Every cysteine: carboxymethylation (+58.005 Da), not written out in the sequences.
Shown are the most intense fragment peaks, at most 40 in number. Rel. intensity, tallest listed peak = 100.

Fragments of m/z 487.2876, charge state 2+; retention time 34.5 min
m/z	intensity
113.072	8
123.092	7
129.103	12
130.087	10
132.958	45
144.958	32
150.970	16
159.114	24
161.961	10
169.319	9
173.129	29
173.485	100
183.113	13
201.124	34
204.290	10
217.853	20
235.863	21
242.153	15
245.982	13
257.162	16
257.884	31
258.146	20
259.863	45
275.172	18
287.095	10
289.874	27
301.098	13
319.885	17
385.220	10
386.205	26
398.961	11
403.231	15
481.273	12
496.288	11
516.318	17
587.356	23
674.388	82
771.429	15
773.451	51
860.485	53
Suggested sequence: ISVSALQQK
P(correct): 0.99
Other possibilities: -
Modified residues: none
Monoisotopic mass: 972.5604 Da
Precursor error: +0.3 ppm
Matched intensity: 47%
Cleavages seen: 7 of 8
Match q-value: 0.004
Order not shown by the fragments: Q8-K9
Explained peaks:
y1-18	129.10
y1-17	130.09
a2	173.13
b2-18	183.11
b2	201.12
internal-LQ	242.15
y2-18	257.16
y2-17	258.15
y2	275.17
y3-18	385.22
y3-17	386.21
y3	403.23
y4	516.32
y5	587.36
y6	674.39
y7	773.45
y8	860.49

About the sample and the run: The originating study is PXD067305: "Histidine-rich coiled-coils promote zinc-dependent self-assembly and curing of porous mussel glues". organism=Mytilus edulis. Proteolytic enzyme: trypsin. Analysis was carried out on Orbitrap Fusion.